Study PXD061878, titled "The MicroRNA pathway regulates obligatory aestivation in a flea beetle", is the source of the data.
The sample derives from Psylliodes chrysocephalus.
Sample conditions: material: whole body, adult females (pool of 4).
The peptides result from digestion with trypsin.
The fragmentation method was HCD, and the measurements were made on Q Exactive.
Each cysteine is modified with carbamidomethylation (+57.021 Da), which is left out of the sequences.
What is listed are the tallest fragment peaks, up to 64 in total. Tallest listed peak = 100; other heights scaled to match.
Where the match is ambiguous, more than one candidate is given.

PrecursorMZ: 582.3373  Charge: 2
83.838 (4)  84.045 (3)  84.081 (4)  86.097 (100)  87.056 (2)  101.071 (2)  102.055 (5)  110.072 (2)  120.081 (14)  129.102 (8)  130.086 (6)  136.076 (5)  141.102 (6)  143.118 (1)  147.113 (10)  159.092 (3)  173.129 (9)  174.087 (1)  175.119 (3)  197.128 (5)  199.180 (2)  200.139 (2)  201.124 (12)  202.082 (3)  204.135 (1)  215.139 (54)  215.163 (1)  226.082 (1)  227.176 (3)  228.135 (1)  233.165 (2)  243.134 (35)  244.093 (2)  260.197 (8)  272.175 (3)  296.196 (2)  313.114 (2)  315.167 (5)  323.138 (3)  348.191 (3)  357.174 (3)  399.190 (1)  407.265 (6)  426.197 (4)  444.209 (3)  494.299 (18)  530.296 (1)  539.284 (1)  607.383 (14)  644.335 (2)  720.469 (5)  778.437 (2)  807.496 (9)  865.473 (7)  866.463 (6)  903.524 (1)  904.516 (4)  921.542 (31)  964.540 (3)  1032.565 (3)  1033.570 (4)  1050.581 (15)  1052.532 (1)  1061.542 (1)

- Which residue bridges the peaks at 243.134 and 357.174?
  Gap of 114.040 observed, consistent with residue mass 114.043 for asparagine (N).

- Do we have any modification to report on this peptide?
  Modifications to report: none.

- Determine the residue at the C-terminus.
  Lysine [K].

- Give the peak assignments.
  y1 +K 147.113; y2 +L 260.197; y3 +F 407.265; y4 +S 494.299; y5 +L 607.383; y6 +L 720.469; y7 +S 807.496; y8 +N 921.542; y9 +E 1050.581; b2 +IE 243.134; b3 +N 357.174; b4 +S 444.209; y1-H2O 129.102; y1-NH3 130.086; y8-H2O 903.524; y8-NH3 904.516; y9-H2O 1032.565; b4-H2O 426.197; b5-H2O 539.284; a2 215.139; internal SL-CO 173.129; internal NS-CO 174.087; internal LL-CO 199.180; internal SL 201.124; internal NS 202.082; internal EN-H2O 226.082; internal LL 227.176; internal EN 244.093; internal NSL 315.167; internal LSF 348.191; immonium E-H2O 84.045; immonium K-NH3 84.081; immonium L/I 86.097; immonium N 87.056; immonium E 102.055; immonium F 120.081

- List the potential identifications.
  IENSLLSFLK
How sure: 0.99
Next best: none close

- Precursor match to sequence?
  Theoretical m/z = 582.3372, thus error = +0.2 ppm.

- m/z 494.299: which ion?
  You are looking at y4 at m/z 494.299, which corresponds to the last 4 residues (SFLK), charge 1+.

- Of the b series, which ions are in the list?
  b2, b3 and b4.